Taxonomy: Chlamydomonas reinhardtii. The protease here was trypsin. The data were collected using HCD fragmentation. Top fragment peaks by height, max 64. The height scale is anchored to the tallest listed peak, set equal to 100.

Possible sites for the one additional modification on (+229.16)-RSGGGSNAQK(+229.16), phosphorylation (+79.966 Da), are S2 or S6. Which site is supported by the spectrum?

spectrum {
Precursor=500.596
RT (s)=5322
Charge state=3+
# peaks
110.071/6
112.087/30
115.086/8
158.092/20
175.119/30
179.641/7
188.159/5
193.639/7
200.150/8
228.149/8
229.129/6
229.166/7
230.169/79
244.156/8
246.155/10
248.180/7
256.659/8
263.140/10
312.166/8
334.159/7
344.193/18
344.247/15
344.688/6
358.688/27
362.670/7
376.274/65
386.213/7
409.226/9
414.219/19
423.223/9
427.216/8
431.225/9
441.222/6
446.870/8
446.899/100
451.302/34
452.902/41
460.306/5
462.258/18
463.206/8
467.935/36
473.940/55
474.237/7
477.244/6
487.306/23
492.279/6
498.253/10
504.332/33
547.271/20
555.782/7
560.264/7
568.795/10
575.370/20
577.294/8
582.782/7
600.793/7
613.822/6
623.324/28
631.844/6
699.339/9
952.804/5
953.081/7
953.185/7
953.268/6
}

Ion evidence (b(4)++ at 334.159 and b(5)++ at 362.670) fits S2, not S6. Site = S2; peptide = (+229.16)-RS(+79.97)GGGSNAQK(+229.16).

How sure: very strong, 99%
Peak labels: 230.169 tag ion | 376.274 y(1) | 467.935 p-H3PO4+++ | 504.332 y(2) | 112.087 immonium R-NH3 | 487.306 y(2)-NH3 | 575.370 y(3) | 414.219 b(7)-H3PO4++ | 244.156 y(2)-NH3++ | 463.206 b(7)++ | 256.659 b(3)-H3PO4++ | 228.149 b(2)-H3PO4++ | 193.639 b(1)++ | 362.670 b(5)++ | 334.159 b(4)++